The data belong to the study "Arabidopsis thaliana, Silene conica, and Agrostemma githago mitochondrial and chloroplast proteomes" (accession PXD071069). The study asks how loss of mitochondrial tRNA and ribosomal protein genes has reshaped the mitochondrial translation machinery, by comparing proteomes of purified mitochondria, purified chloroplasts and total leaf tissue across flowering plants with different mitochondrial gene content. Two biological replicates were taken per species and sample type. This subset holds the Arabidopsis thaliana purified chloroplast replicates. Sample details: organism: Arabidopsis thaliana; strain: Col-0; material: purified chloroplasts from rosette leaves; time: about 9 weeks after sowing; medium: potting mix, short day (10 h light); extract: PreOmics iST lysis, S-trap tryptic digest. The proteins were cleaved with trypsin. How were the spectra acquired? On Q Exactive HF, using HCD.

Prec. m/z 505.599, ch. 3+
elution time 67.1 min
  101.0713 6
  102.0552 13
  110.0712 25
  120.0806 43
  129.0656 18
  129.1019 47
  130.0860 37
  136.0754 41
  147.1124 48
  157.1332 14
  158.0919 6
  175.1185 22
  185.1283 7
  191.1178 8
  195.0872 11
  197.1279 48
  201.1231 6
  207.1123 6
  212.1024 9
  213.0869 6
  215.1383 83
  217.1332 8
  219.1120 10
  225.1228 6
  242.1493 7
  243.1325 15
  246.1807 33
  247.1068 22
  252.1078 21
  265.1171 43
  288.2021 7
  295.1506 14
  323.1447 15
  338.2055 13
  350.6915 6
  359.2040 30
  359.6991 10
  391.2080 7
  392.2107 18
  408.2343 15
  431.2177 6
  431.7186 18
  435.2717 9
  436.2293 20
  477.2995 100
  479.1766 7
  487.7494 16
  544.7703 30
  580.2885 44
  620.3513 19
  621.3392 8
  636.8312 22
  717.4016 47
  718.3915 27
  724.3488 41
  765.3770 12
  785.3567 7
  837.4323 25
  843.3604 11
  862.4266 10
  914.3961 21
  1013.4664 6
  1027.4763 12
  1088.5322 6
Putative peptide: EILAGGHLGYEEVK (0.99)
Elemental formula: C68H107N17O22; Monoisotopic mass: 1513.7777 Da; Matched intensity: 45%; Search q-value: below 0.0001; Observed mass: 1513.775 Da
Peaks accounted for: {"215.1383": "a2+", "147.1124": "y1+", "129.1019": "y1-H2O+", "580.2885": "y11++", "724.3488": "y6+", "136.0754": "imm Y", "130.0860": "y1-NH3+", "246.1807": "y2+", "544.7703": "y10++", "837.4323": "y7+", "110.0712": "imm H", "636.8312": "y12++", "252.1078": "internal GGH", "487.7494": "y8++", "323.1447": "internal AGGH", "243.1325": "b2+", "102.0552": "a1+", "338.2055": "b3-H2O+", "479.1766": "internal GYEE", "242.1493": "internal LAG", "225.1228": "b2-H2O+", "1088.5322": "y10+"}